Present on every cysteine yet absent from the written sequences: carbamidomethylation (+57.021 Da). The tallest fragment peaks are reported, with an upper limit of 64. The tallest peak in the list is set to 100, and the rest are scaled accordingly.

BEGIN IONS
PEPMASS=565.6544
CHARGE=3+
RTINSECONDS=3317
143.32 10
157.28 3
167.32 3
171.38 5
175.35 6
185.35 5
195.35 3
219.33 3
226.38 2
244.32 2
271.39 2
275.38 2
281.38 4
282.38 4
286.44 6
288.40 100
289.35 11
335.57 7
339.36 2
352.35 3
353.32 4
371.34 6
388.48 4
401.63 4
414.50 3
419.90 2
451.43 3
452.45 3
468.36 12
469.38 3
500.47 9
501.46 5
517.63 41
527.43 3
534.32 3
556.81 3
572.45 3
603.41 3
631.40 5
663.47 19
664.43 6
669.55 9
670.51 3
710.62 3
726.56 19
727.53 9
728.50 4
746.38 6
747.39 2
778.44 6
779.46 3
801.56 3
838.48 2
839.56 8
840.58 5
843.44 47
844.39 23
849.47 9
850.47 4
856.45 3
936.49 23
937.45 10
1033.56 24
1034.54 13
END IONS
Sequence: AVENINNTLGPALLQK, probability 90%
Modifications: none; Elemental formula: C74H127N21O24; Mass error: +3.0 ppm; Matched intensity: 16%; Protein's organism: Homo sapiens; Measured neutral mass: 1693.941 Da
Identified fragments: 143.32 a2+ | 171.38 b2+ | 275.38 y2+ | 371.34 y3-NH3+ | 388.48 y3+ | 527.43 b5+ | 572.45 y5+ | 669.55 y6+ | 670.51 y6+ isotope | 726.56 y7+ | 727.53 y7+ isotope | 839.56 y8+ | 840.58 y8+ isotope | 856.45 b8+

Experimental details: The sample was obtained from Homo sapiens. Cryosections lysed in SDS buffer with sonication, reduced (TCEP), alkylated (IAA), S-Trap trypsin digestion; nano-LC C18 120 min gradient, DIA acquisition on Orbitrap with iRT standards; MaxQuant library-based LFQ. Digestion of the proteins employed trypsin. The measurements used Orbitrap Fusion Lumos as the mass spectrometer and HCD for fragmentation. The fragment scans are low resolution (about ±0.5 m/z).